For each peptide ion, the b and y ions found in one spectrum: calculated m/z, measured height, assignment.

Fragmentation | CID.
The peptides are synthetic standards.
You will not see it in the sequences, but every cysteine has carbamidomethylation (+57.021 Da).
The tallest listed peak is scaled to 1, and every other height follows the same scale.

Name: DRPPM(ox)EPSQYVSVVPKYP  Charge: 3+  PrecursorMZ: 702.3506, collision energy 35
272.135, 0.01 "b2" | 279.134, 0.03 "y2" | 407.229, 0.01 "y3"
504.282, 0.52 "y4" | 527.735, 0.04 "b9++" | 590.324, 0.01 "y10++"
603.350, 0.23 "y5" | 609.266, 0.19 "b10++" | 613.276, 0.02 "b5"
658.801, 0.63 "b11++" | 682.366, 0.03 "y12++" | 751.851, 0.28 "b13++"
789.451, 0.28 "y7" | 801.385, 1.00 "b14++" | 849.911, 0.02 "b15++"
888.519, 0.06 "y8" | 913.959, 0.13 "b16++" | 917.458, 0.08 "y16++"
995.509, 0.94 "y17++" | 1051.582, 0.02 "y9" | 1054.462, 0.02 "b9"
1217.526, 0.02 "b10" | 1601.763, 0.02 "b14"

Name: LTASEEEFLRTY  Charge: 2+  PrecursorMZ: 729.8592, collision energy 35
215.139, 0.03 "b2" | 283.129, 0.42 "y2" | 373.208, 0.03 "b4"
439.230, 0.90 "y3" | 502.251, 0.06 "b5" | 552.314, 0.32 "y4"
587.275, 0.01 "y9++" | 588.798, 0.63 "b10++" | 622.793, 0.07 "y10++"
639.322, 0.73 "b11++" | 673.317, 0.03 "y11++" | 699.382, 0.30 "y5"
760.336, 0.08 "b7" | 828.425, 0.24 "y6" | 907.404, 0.13 "b8"
957.468, 0.27 "y7" | 1020.488, 0.28 "b9" | 1086.510, 0.10 "y8"
1173.542, 0.16 "y9" | 1176.589, 1.00 "b10" | 1244.579, 0.20 "y10"
1277.637, 0.06 "b11" | 1345.627, 0.02 "y11"

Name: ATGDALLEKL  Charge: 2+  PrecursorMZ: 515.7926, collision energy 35
173.092, 0.29 "b2" | 230.114, 0.03 "b3" | 260.197, 0.34 "y2"
343.726, 0.03 "y6++" | 345.140, 0.16 "b4" | 389.239, 0.33 "y3"
401.239, 0.12 "y7++" | 416.178, 0.14 "b5" | 429.750, 0.10 "y8++"
450.245, 0.45 "b9++" | 480.274, 0.50 "y9++" | 502.324, 0.52 "y4"
529.262, 0.31 "b6" | 615.408, 0.29 "y5" | 642.346, 0.31 "b7"
686.445, 0.22 "y6" | 771.388, 0.74 "b8" | 801.472, 0.12 "y7"
858.493, 1.00 "y8" | 899.483, 0.50 "b9" | 959.541, 0.03 "y9"

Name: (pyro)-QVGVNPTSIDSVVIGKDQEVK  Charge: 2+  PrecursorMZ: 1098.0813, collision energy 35
367.198, 0.12 "b4" | 481.241, 0.25 "b5" | 503.282, 0.14 "y4"
557.827, 0.03 "y10++" | 578.293, 0.03 "b6" | 601.343, 0.07 "y11++"
618.309, 0.19 "y5" | 658.856, 0.01 "y12++" | 679.341, 0.27 "b7"
715.398, 0.03 "y13++" | 746.404, 0.08 "y6" | 758.914, 0.05 "y14++"
766.373, 0.04 "b8" | 789.430, 0.01 "b16++" | 803.426, 1.00 "y7"
809.438, 0.03 "y15++" | 857.965, 0.80 "y16++" | 879.457, 0.03 "b9"
910.973, 0.01 "b18++" | 914.986, 0.42 "y17++" | 916.510, 0.70 "y8"
964.520, 0.05 "y18++" | 975.494, 0.07 "b19++" | 993.031, 0.17 "y19++"
994.484, 0.08 "b10" | 1015.578, 0.76 "y9" | 1025.029, 0.05 "b20++"
1042.565, 0.02 "y20++" | 1081.516, 0.05 "b11" | 1114.647, 0.11 "y10"
1180.584, 0.03 "b12" | 1201.679, 0.81 "y11" | 1279.653, 0.08 "b13"
1316.706, 0.69 "y12" | 1392.737, 0.04 "b14" | 1429.790, 0.30 "y13"
1449.758, 0.01 "b15" | 1516.822, 0.33 "y14" | 1617.869, 0.05 "y15"
1692.880, 0.23 "b17" | 1714.922, 0.32 "y16" | 1820.939, 0.02 "b18"
1828.965, 0.03 "y17" | 1949.981, 0.11 "b19"

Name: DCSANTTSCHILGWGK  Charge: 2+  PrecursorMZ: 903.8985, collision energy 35
276.065, 0.03 "b2" | 363.097, 0.02 "b3" | 390.214, 0.13 "y3"
434.134, 0.02 "b4" | 447.235, 0.47 "y4" | 548.177, 0.06 "b5"
560.319, 0.56 "y5" | 579.790, 0.02 "y10++" | 630.314, 0.04 "y11++"
649.225, 0.09 "b6" | 673.403, 0.18 "y6" | 687.335, 0.15 "y12++"
709.295, 0.02 "b13++" | 722.854, 0.20 "y13++" | 750.272, 0.04 "b7"
766.370, 0.43 "y14++" | 802.335, 0.07 "b14++" | 810.462, 0.26 "y7"
830.846, 0.08 "b15++" | 837.304, 0.29 "b8" | 846.385, 1.00 "y15++"
970.493, 0.26 "y8" | 997.335, 0.03 "b9" | 1057.525, 0.59 "y9"
1134.394, 0.21 "b10" | 1158.572, 0.60 "y10" | 1247.478, 0.57 "b11"
1259.620, 0.51 "y11" | 1360.562, 0.86 "b12" | 1373.663, 0.40 "y12"
1417.583, 0.23 "b13" | 1444.700, 0.13 "y13" | 1531.732, 0.09 "y14"
1603.663, 0.64 "b14" | 1660.684, 0.09 "b15"